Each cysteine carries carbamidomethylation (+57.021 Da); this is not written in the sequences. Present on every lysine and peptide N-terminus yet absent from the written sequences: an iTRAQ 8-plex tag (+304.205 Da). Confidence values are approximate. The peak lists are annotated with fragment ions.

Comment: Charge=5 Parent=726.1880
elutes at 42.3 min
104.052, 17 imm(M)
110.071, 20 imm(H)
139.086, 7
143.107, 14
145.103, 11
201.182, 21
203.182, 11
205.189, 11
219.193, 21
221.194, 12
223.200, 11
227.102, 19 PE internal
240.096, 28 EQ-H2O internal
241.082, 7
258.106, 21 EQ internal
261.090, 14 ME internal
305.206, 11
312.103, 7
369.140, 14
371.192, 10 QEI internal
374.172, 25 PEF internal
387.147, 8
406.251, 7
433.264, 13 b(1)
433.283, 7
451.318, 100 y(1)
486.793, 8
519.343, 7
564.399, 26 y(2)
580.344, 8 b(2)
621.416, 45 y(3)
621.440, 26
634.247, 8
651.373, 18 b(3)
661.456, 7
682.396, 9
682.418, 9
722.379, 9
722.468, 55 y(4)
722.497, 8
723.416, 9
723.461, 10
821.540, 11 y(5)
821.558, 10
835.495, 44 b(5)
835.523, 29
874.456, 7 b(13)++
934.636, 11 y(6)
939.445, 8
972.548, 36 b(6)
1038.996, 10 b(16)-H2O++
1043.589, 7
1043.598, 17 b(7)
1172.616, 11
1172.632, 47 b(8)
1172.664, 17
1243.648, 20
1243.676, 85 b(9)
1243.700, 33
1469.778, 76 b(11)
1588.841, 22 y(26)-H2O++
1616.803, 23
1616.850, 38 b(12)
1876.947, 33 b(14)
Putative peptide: QFAAIHAEAPEFMEMSVEQEILVTGIK
Estimated probability: 0.99
Monoisotopic mass: 3625.8986 Da
Error: +1.4 ppm
Cleavages seen: 18 of 26

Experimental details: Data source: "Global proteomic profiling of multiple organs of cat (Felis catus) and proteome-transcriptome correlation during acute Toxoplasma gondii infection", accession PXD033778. The sample under study is from Felis catus. Sample conditions: time: 7 days post-infection. Cleavage enzyme: trypsin. MS used: TripleTOF 5600.